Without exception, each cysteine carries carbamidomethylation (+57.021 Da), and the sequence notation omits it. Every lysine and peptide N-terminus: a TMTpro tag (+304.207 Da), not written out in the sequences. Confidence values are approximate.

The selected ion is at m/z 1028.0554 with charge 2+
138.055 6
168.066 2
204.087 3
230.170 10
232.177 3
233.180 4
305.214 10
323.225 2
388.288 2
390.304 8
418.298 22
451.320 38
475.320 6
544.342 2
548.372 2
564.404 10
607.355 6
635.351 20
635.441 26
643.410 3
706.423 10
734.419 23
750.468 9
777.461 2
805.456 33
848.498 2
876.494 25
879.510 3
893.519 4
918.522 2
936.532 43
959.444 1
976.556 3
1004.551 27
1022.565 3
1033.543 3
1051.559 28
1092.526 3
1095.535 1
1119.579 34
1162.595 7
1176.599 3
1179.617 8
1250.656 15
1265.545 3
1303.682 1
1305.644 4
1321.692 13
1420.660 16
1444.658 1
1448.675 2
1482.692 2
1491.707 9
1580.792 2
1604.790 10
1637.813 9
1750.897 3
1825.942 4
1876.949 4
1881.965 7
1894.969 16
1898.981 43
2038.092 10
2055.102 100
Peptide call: LGCVAAQN(deam)GEDAIK (prob. 99%)
Modifications: deamidation on N8
Molecular formula: C75[13C]14H149N19[15N]4O29S
Calculated monoisotopic mass: 2054.0963 Da
Precursor mass error: -0.0 ppm
Share of listed intensity explained: 80%
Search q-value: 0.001
Protein's organism: Rattus norvegicus
Peak annotations:
451.32,y1+
564.40,y2+
635.44,y3+
750.47,y4+
879.51,y5+
936.53,y6+
1051.56,y7+
1179.62,y8+
1250.66,y9+
1321.69,y10+
1580.79,y12+
1637.81,y13+
418.30,b1+
475.32,b2+
635.35,b3+
734.42,b4+
805.46,b5+
876.49,b6+
1004.55,b7+
1119.58,b8+
1176.60,b9+
1305.64,b10+
1420.66,b11+
1491.71,b12+
1604.79,b13+
918.52,y6-H2O+
1033.54,y7-H2O+
1162.60,y8-NH3+
1303.68,y10-H2O+
390.30,a1+
607.36,a3+
706.42,a4+
777.46,a5+
848.50,a6+
976.56,a7+
2055.10,prec+
305.21,whole tag

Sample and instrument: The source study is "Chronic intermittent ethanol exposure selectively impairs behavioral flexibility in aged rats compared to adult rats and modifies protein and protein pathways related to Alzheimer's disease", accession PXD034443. The sample originates from Rattus norvegicus. The sample: material: hippocampus; time: young adult (8 weeks old at start); tmt mix: ethanol gavage and water gavage rats; fraction: 22. Protease used: trypsin. Tandem mass spectra were obtained on Q Exactive HF.